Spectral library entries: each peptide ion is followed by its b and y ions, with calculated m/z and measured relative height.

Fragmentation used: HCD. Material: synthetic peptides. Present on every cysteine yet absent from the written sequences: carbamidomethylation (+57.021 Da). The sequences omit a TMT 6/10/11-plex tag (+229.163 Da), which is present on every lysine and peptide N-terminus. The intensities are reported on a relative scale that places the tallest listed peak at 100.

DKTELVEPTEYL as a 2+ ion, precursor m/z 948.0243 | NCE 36
132.102 | 7 (y1)
295.165 | 19 (y2)
345.197 | 12 (b1)
424.208 | 1 (y3)
572.853 | 57 (b6^2)
622.308 | 9 (y5)
637.374 | 100 (b7^2)
685.900 | 17 (b8^2)
702.455 | 5 (b2)
736.424 | 11 (b9^2)
800.945 | 10 (b10^2)
803.503 | 4 (b3)
882.477 | 1 (b11^2)
932.545 | 21 (b4)
1045.629 | 24 (b5)
1144.698 | 21 (b6)
1273.740 | 27 (b7)

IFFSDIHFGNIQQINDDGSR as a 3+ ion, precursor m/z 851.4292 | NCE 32
175.119 | 8 (y1)
319.172 | 47 (y3)
343.254 | 13 (b1)
434.199 | 21 (y4)
490.323 | 7 (b2)
545.300 | 61 (b7^2)
549.226 | 4 (y5)
618.834 | 16 (b8^2)
637.391 | 5 (b3)
647.345 | 16 (b9^2)
663.269 | 17 (y6)
704.367 | 34 (b10^2)
724.423 | 3 (b4)
732.347 | 3 (y13^2)
760.909 | 18 (b11^2)
776.353 | 14 (y7)
800.877 | 14 (y14^2)
824.938 | 11 (b12^2)
839.450 | 100 (b5)
857.419 | 17 (y15^2)
888.967 | 10 (b13^2)
904.412 | 15 (y8)
945.509 | 3 (b14^2)
952.534 | 58 (b6)
1032.470 | 21 (y9)
1060.044 | 1 (b16^2)
1089.593 | 7 (b7)
1117.558 | 2 (b17^2)
1145.555 | 8 (y10)
1236.661 | 1 (b8)
1259.597 | 6 (y11)
1316.619 | 20 (y12)
1463.687 | 13 (y13)

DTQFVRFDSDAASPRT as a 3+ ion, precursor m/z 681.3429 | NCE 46
276.167 | 3 (y2)
345.197 | 48 (b1)
373.219 | 18 (y3)
446.245 | 35 (b2)
460.251 | 7 (y4)
488.774 | 8 (b6^2)
531.289 | 11 (y5)
574.303 | 92 (b3)
602.326 | 41 (y6)
619.822 | 16 (b8^2)
663.338 | 5 (b9^2)
717.353 | 3 (y7)
720.852 | 42 (b10^2)
721.372 | 100 (b4)
756.370 | 6 (b11^2)
791.889 | 2 (b12^2)
798.892 | 2 (y14^2)
804.385 | 14 (y8)
820.440 | 13 (b5)
919.412 | 5 (y9)
1066.480 | 5 (y10)
1440.696 | 2 (b10)

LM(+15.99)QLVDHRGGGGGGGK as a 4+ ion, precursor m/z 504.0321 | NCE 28
217.152 | 7 (y2^2)
245.663 | 3 (y3^2)
274.174 | 2 (y4^2)
343.254 | 4 (b1)
356.867 | 10 (y10^3)
376.276 | 16 (y1)
395.209 | 9 (y11^3)
428.232 | 13 (y12^3)
433.297 | 10 (y2)
465.927 | 6 (y13^3)
466.267 | 12 (y9^2)
470.589 | 2 (b11^3)
489.596 | 3 (b12^3)
490.290 | 20 (b2)
508.613 | 5 (y14^3)
527.610 | 5 (b14^3)
534.797 | 74 (y10^2)
546.617 | 2 (b15^3)
547.340 | 2 (y4)
592.310 | 100 (y11^2)
618.348 | 45 (b3)
641.844 | 81 (y12^2)
648.358 | 1 (b9^2)
698.386 | 10 (y13^2)
705.380 | 1 (b11^2)
731.432 | 14 (b4)
733.890 | 3 (b12^2)
762.416 | 3 (y14^2)
775.426 | 1 (y8)
830.501 | 2 (b5)
945.528 | 2 (b6)